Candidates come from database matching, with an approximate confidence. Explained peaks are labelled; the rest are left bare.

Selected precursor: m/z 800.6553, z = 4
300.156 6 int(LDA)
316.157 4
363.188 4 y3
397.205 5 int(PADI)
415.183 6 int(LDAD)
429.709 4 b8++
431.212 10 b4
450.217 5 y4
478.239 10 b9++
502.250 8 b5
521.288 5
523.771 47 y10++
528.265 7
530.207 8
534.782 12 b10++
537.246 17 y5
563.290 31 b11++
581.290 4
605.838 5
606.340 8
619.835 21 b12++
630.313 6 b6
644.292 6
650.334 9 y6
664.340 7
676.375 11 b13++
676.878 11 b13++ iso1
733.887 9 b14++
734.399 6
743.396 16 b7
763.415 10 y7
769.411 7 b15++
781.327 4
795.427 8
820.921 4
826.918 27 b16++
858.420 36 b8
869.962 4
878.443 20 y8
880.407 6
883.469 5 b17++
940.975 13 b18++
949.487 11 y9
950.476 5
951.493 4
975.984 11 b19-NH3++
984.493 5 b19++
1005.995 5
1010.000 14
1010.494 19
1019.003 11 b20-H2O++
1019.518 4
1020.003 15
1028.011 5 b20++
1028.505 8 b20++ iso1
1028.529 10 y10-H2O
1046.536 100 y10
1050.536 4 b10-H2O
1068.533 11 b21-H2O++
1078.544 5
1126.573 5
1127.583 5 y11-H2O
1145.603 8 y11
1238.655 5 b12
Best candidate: GHHVAQLDPLGILDADLDSSVPADIISSTDK (99%)
Elemental formula: C138H223N37O50; Precursor mass error: -3.9 ppm; Intensity explained: 78%; Source protein: 2-oxoglutarate dehydrogenase complex component E1 (OGDH, Q02218); Location: 141-171; Measured neutral mass: 3198.592 Da; Order not fixed by the main ion series: G1-V4, T29-K31

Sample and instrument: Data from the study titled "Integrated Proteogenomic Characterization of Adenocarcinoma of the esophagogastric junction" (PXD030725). Taxon: Homo sapiens. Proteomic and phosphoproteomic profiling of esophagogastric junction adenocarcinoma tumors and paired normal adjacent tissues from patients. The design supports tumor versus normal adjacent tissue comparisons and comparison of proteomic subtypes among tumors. Sample details: material: esophagogastric junction tissue. Digest: trypsin. The measurements were made on autoflex.